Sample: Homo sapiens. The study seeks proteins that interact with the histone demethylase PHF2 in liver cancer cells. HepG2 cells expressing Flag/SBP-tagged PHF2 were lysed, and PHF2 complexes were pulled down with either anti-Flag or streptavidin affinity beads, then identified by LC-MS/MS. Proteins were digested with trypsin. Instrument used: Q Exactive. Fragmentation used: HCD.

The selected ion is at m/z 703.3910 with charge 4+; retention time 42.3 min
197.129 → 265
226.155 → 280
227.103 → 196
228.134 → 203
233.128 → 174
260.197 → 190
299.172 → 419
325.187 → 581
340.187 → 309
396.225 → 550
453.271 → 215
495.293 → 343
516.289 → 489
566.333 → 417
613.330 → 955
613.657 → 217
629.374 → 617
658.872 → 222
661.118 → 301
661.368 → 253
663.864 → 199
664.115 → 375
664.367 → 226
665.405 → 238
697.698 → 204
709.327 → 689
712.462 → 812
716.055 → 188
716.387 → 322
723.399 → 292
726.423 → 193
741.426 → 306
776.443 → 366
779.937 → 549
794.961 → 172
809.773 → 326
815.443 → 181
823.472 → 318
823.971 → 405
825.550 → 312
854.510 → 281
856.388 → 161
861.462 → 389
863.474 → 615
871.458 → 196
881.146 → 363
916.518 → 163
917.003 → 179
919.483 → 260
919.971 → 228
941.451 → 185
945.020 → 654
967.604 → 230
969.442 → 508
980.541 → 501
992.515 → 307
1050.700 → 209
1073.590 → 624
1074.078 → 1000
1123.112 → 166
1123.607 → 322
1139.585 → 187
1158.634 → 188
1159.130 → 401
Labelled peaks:
- 260.197: y2
- 712.462: y6
- 825.550: y7
- 1050.700: y9
- 726.423: y13 2+
- 794.961: y14 2+
- 823.472: y15 2+
- 916.518: y16 2+
- 945.020: y17 2+
- 980.541: y18 2+
- 1073.590: y19 2+
- 716.055: y19 3+
- 1123.112: y20 2+
- 1158.634: y21 2+
- 815.443: y22 3+
- 495.293: b4
- 566.333: b5
- 665.405: b6
- 299.172: int(VQA)
- 325.187: int(PVQ)
- 340.187: int(LPE)
- 396.225: int(PVQA)
- 453.271: int(LPEL)
- 716.387: y19 3+ isotope
- 823.971: y15 2+ isotope
- 1123.607: y20 2+ isotope
- 1159.130: y21 2+ isotope
Candidate: (cam)-IPVQAVWAGWGHASENPKLPELLLK
ID confidence: 40%
Precursor neutral mass: 2809.535 Da